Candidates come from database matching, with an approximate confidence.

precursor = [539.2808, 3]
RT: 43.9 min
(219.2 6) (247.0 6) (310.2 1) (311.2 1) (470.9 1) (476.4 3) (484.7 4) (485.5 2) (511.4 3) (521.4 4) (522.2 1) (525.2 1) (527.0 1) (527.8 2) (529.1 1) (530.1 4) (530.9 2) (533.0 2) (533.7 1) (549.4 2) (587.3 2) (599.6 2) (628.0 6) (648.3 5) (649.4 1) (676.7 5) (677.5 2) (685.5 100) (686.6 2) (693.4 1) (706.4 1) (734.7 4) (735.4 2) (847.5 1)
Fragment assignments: 549.4 is y5, 648.3 is y6, 628.0 is y12 2+, 685.5 is y13 2+, 734.7 is y14 2+, 247.0 is b2, 484.7 is b9 2+, 219.2 is a2, 649.4 is y6 M+1
Rank 1: FVDGLHNNAVM[Oxidation]AALK
Certainty: 99%
Competing matches: nothing close
Modified residues: oxidation on M11
Calculated mass: 1614.8188 Da
Intensity explained: 74%
Bond coverage: 5 of 14
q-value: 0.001
Species: Butyrivibrio fibrisolvens
Neutral mass: 1614.821 Da

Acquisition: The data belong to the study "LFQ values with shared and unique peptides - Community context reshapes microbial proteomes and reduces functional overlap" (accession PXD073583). The sample: medium: YCFA medium. The sample was digested using trypsin. The method of fragmentation was CID. The fragment scans are low resolution (about ±0.5 m/z).